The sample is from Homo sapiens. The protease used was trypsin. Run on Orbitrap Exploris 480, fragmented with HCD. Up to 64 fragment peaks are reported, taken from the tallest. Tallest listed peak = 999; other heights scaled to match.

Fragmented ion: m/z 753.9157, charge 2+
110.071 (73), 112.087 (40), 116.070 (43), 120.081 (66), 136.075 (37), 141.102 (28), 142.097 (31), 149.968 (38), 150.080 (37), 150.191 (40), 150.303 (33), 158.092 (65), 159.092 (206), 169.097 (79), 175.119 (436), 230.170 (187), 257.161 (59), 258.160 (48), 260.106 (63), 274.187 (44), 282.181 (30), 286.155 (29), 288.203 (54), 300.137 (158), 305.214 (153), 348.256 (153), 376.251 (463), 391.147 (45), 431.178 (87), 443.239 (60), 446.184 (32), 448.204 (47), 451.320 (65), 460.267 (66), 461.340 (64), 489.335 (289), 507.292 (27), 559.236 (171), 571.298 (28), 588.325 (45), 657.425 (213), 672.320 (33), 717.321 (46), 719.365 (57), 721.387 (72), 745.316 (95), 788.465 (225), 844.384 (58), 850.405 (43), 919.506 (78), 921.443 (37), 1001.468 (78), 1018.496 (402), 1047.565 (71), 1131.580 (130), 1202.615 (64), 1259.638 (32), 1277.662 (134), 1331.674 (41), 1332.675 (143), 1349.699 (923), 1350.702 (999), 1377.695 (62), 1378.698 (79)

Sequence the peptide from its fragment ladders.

Given a precursor m/z of 753.9157 and a charge of 2+, the neutral mass equals 1505.817 Da.

y series, reading in from the C-terminus, initial value water plus a proton (19.018):
y1 175.119: +156.101 = R
y2 274.187: +99.068 = V
y3 460.267: +186.080 = W
y4 588.325: +128.058 = Q
y5 719.365: +131.040 = M
y6 850.405: +131.040 = M
y7 921.443: +71.038 = A
y8 1018.496: +97.053 = P
y9 1131.580: +113.084 = L/I
Taking the last y ion from MH+ leaves 375.24 = A with the terminal +304.21

From the N-terminus, the b series, with one proton (1.007) as its origin:
b1 376.251: +375.244 = A with the terminal +304.21
b2 489.335: +113.084 = L/I
b4 657.425: +168.090 = a gap consistent with A + P
b5 788.465: +131.040 = M
b6 919.506: +131.041 = M
b7 1047.565: +128.059 = Q
Last b ion to MH+ minus water: 441.25 = unidentified residues

It matches (+304.21)-ALPAMMQWVR, which is 1505.817 Da by calculation. Caveat: nothing in these steps tells L from I.

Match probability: 0.99
Assignments:
- b1, 376.251
- y1, 175.119
- y8, 1018.496
- b2, 489.335
- b5, 788.465
- b4, 657.425
- Imm-W, 159.092
- int PAMMQ, 559.236
- int PAM, 300.137
- a1, 348.256
- tag ion, 305.214
- y9, 1131.580
- int PAMMQW, 745.316
- int PAMM, 431.178
- int PA, 169.097
- y8-NH3, 1001.468
- b6, 919.506
- b7, 1047.565
- y3, 460.267
- y1-NH3, 158.092
- a2, 461.340
- int MQ, 260.106
- y3-NH3, 443.239
- y2-NH3, 257.161
- y5, 719.365
- int WV-CO, 258.160
- y4, 588.325
- int MMQ, 391.147
- y2, 274.187
- y6, 850.405
- Imm-R-NH3, 112.087
- y7, 921.443
- int MQW, 446.184
- int LPA, 282.181
- int WV, 286.155
- y4-NH3, 571.298
- int PA-CO, 141.102